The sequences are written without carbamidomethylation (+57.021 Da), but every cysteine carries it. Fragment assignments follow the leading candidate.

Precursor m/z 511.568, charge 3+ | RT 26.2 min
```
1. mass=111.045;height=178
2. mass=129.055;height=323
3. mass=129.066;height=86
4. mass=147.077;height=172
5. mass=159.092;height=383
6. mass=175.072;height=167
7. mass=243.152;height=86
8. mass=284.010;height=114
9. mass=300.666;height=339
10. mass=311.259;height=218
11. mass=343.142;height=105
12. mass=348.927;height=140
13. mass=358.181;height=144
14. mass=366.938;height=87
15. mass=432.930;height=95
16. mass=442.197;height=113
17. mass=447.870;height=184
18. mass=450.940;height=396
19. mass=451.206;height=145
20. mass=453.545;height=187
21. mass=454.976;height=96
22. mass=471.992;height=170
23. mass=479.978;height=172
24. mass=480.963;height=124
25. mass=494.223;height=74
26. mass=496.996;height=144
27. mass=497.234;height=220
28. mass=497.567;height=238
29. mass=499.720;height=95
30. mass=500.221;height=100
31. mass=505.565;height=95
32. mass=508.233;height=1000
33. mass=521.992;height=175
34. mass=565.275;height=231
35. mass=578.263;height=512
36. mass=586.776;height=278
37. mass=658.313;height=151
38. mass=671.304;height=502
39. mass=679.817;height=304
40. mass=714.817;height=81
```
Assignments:
y_4^2 243.152
y_5^2 300.666
y_6^2 358.181
y_9^2 508.233
y_10^2 586.776
y_11^2 679.817
y_11^3 453.545
b_2 175.072
y_9-17^2 499.720
y_10-17^2 578.263
y_11-17^2 671.304
y_12-17^2 714.817
b_3-18 343.142
a_2 147.077
precursor-18^3 505.565
imm. W 159.092
y_9-17^2 M+1 500.221
Possible identities:
1. SSWR[Deamidated]NADDDRGPR - 80%
2. SSWRN[Deamidated]ADDDRGPR - 15%
Localization is not certain.
Precursor neutral mass: 1531.682 Da

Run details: The origin of the sample is Homo sapiens. The protein sample was treated with trypsin for digestion. The peptide ions were fragmented by HCD.